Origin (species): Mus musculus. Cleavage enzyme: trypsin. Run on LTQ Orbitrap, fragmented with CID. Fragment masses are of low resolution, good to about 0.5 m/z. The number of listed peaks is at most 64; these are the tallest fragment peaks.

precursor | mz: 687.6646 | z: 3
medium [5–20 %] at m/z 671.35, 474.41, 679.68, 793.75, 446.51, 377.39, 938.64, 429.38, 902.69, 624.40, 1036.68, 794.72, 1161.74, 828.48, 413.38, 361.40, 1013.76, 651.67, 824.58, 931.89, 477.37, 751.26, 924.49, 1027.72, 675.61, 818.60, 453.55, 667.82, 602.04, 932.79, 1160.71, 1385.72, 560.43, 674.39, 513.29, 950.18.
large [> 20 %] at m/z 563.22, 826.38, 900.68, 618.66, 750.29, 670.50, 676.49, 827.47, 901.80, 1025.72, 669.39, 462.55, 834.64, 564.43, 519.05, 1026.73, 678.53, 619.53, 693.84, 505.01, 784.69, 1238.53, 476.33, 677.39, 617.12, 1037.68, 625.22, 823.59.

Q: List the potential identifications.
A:
* [-17.0265]-QFHETAEPISDFLSVTEK: 99%

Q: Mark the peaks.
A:
377.39,y3
462.55,b8(2+)
476.33,y4
513.29,y9(2+)
519.05,b9(2+)
563.22,y5
618.66,y11(2+)
676.49,y6
677.39,y6 13C
750.29,b13(2+)
793.75,b14(2+)
823.59,y7
824.58,y7 13C
826.38,b7
827.47,b7 13C
938.64,y8
1025.72,y9
1026.73,y9 13C
1036.68,b9
1238.53,b11
1385.72,b12

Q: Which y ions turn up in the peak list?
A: y3, y4, y5, y6, y7, y8, y9 and y11.